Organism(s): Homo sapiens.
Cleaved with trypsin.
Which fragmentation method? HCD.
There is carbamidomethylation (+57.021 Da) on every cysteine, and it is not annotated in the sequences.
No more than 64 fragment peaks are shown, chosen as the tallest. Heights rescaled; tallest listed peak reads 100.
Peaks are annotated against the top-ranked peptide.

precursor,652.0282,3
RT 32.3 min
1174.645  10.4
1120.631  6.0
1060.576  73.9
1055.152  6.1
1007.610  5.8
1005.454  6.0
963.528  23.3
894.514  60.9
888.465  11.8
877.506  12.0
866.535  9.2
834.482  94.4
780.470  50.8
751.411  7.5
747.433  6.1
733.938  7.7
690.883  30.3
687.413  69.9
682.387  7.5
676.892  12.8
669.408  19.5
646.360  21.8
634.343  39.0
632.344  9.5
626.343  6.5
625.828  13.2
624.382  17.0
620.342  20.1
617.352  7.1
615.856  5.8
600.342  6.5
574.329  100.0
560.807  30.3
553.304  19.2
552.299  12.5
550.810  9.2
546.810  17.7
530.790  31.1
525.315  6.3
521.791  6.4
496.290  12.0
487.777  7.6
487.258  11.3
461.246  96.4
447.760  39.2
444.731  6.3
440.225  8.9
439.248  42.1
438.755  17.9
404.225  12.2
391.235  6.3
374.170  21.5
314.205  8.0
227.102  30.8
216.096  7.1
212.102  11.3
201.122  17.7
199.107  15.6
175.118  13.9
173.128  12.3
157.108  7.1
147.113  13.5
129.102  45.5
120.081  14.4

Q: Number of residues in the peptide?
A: 18 residues in total.

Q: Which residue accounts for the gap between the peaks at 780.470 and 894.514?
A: The spacing of 114.044 matches asparagine (N), whose residue mass is 114.043.

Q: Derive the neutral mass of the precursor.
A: Taking the proton mass 1.00728 off the m/z and then multiplying by 3 gives 1953.063 Da.

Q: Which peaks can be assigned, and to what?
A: 120.081 (imm(F)), 157.108 (y1-H2O+), 175.118 (y1+), 199.107 (int. PE-CO), 212.102 (b4-NH3++), 227.102 (int. PE), 374.170 (int. PEF), 404.225 (y4+), 438.755 (b8-H2O++), 439.248 (b8-NH3++), 440.225 (b4+), 447.760 (b8++), 461.246 (y5+), 487.258 (int. PEFI), 487.777 (b9-NH3++), 496.290 (b9++), 521.791 (y10-H2O++), 525.315 (a5+), 530.790 (y10++), 552.299 (b10-NH3++), 553.304 (b5+), 560.807 (b10++), 574.329 (y6+), 600.342 (int. PEFIL), 625.828 (b11-NH3++), 634.343 (b11++), 646.360 (p-NH3+++), 669.408 (y7-H2O+), 687.413 (y7+), 690.883 (b12++), 747.433 (b13++), 780.470 (b7+), 834.482 (y8+), 894.514 (b8+), 963.528 (y9+), 1060.576 (y10+)

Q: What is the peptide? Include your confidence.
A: RPGEIVKNPEFILGGATR, probability 99%

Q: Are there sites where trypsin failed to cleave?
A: The chain stayed uncut after K7, which makes 1.

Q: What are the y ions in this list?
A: y1, y4, y5, y6, y7, y8, y9 and y10.

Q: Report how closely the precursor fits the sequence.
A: m/z calculated: 652.0338. Resulting error: -8.6 ppm.

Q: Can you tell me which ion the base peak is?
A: m/z 574.329, ion y6+, the last 6 residues (LGGATR), charge 1+.